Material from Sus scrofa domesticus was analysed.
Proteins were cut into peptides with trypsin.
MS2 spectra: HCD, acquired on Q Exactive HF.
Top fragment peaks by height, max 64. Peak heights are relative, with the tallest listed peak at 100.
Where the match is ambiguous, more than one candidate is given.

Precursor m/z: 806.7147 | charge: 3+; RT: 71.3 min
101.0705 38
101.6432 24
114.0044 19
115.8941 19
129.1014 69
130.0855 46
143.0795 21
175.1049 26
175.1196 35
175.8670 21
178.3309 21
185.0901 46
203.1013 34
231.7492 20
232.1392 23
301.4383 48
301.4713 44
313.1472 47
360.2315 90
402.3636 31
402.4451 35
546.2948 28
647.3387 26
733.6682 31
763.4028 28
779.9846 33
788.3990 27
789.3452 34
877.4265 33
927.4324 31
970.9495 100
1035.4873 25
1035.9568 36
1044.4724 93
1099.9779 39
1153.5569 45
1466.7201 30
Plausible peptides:
- TTQFSC[Carbamidomethyl]NLGQKFEETTADGRK: probable
Error: -2.4 ppm | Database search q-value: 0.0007 | Measured neutral mass: 2417.122 Da
Labelled peaks: y17++ (970.95), y18++ (1044.47), y3 (360.23), y1-H2O (129.10), b3-H2O (313.15), b2-H2O (185.09), y1-NH3 (130.09), imm(Q) (101.07), y18-NH3++ (1035.96), b2 (203.10), y8 (877.43), y16++ (927.43), y13 (1466.72), y5 (546.29), a2 (175.10), y6 (647.34), y18-H2O++ (1035.49)